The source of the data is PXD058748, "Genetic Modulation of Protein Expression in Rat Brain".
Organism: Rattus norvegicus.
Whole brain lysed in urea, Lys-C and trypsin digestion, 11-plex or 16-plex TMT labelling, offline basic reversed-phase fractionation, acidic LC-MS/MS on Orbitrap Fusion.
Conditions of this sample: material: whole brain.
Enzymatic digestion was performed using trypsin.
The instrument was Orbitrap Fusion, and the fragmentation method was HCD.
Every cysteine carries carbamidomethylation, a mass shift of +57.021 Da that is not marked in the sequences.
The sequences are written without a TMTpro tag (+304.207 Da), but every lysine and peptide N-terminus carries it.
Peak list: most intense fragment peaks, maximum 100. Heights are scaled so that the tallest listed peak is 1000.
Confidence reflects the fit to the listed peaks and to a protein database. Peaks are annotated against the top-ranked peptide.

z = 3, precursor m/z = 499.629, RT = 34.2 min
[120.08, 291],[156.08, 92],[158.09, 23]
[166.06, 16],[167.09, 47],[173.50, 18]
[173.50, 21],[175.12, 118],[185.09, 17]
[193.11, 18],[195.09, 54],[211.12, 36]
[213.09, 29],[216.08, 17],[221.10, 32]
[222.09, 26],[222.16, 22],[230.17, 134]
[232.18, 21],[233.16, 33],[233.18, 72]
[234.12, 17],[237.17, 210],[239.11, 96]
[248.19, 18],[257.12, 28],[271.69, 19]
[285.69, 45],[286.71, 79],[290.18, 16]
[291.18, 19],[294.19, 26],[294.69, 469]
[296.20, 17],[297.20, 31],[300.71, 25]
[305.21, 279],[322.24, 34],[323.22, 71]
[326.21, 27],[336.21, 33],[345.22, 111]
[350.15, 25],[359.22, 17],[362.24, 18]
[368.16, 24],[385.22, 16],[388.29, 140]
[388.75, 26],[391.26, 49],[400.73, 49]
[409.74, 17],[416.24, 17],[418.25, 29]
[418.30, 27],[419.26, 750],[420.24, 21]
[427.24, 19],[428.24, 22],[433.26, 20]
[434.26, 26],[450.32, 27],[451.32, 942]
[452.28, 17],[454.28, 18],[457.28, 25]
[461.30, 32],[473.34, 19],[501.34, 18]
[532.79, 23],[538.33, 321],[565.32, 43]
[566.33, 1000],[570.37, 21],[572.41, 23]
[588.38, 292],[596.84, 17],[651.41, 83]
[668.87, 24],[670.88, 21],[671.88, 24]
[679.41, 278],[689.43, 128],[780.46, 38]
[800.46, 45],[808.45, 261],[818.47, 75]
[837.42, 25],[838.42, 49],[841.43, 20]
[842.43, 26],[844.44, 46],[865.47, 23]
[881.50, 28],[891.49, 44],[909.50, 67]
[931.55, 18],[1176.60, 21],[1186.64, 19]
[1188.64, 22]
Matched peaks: 120.08 -> Imm-F, 211.12 -> int TH-28, 221.10 -> int TH-18, 239.11 -> int TH, 294.69 -> y2^2, 305.21 -> whole tag, 336.21 -> y3-18^2, 345.22 -> y3^2, 350.15 -> int ETH-18, 368.16 -> int ETH, 391.26 -> a1, 400.73 -> y4-18^2, 409.74 -> y4^2, 419.26 -> b1, 451.32 -> y1, 457.28 -> y5-18^2, 538.33 -> a2, 566.33 -> b2, 570.37 -> y2-18, 588.38 -> y2, 651.41 -> a3, 679.41 -> b3, 689.43 -> y3, 780.46 -> a4, 800.46 -> y4-18, 808.45 -> b4, 818.47 -> y4, 881.50 -> a5, 891.49 -> b5-18, 909.50 -> b5, 931.55 -> y5
Peptide: NFIETHK
Assignment confidence: 99%
Runners-up: none in contention
Measured neutral mass: 1495.865 Da; Residues whose order the peaks leave open: none